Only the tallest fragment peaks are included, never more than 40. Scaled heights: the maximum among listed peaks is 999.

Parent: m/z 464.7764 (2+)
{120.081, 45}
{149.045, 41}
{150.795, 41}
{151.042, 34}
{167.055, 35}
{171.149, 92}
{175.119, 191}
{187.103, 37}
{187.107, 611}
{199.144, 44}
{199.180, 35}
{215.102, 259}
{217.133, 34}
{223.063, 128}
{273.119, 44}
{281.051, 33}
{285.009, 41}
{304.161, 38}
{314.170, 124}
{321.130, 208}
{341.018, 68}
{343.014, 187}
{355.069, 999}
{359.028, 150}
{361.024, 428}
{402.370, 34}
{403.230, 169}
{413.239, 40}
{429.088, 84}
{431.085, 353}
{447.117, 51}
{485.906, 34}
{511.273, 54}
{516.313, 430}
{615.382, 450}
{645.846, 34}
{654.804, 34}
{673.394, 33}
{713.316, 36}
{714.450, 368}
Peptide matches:
1. DVVVLIDR	99%
Monoisotopic mass: 927.5389 Da; Precursor error: -0.7 ppm; Explained intensity: 46%; Cleavages seen: 5 of 7; Species: Chlamydomonas reinhardtii; Observed mass: 927.538 Da; Stretches of unproven order: D1-V2, I6-D7
Peaks accounted for: 171.149 int(VV-CO), 175.119 y1, 187.107 a2, 199.144 int(VV), 215.102 b2, 273.119 y2-NH3, 314.170 b3, 403.230 y3, 413.239 b4, 516.313 y4, 615.382 y5, 714.450 y6

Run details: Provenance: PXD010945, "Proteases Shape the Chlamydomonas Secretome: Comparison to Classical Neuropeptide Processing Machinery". The sample was prepared from Chlamydomonas reinhardtii. Soluble secretome of mating Chlamydomonas reinhardtii gametes (plus and minus mixed) was analysed to find proteases and cleaved extracellular matrix proteins such as pherophorins. Proteins were fractionated by SDS-PAGE gel slices and identified by LC-MS/MS. Runs are replicate secretome preparations without a comparison between conditions. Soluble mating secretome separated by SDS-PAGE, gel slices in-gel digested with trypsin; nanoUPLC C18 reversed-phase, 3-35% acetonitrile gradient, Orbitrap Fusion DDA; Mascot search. Conditions of this sample: material: soluble secretome of mating gametes; extract: SDS-PAGE gel slice, tryptic digest. The digesting enzyme was trypsin. Spectra were acquired on Orbitrap Fusion.